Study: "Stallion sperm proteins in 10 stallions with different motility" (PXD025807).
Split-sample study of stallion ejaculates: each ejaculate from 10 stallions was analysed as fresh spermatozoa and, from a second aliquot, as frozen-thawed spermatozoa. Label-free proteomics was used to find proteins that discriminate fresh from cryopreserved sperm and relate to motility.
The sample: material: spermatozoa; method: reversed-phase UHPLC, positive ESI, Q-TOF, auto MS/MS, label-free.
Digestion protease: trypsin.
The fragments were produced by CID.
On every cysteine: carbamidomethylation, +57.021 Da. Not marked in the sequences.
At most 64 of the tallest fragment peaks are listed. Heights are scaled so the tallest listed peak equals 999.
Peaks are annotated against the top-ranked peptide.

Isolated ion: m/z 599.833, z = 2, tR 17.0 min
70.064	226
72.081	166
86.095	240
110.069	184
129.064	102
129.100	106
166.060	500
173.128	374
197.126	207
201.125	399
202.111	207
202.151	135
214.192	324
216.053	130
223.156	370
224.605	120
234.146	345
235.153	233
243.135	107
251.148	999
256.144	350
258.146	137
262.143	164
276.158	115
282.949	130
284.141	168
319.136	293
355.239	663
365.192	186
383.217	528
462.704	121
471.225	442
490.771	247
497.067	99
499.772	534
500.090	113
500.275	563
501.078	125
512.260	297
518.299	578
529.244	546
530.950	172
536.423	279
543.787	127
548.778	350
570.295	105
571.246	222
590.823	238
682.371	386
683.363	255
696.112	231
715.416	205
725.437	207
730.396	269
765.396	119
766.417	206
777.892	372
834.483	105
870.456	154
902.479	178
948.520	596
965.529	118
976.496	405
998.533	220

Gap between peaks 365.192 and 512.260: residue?
Spacing 147.068 -> phenylalanine (F), residue mass 147.068.

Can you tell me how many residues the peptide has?
Peptide length = 10 residues.

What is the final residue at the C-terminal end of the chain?
K (lysine).

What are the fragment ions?
86.095 imm(L/I) | 110.069 imm(H) | 223.156 a2 | 251.148 b2 | 258.146 y2-H2O | 276.158 y2 | 365.192 b3 | 500.275 y4-NH3 | 512.260 b4 | 590.823 parent-H2O++ | 682.371 b6 | 834.483 y7 | 948.520 y8

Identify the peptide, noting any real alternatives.
IHNFGIIQEK
ID confidence: 0.98
Other contenders: none

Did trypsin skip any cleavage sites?
The peptide contains none.

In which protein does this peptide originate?
Very long-chain specific acyl-CoA dehydrogenase, mitochondrial (ACADVL, A0A3Q2H2J1), residues 461 to 470.

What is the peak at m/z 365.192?
The peak at m/z 365.192 is the ion b3, which here means the first 3 residues (IHN), charge 1+.

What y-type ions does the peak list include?
y2, y7 and y8.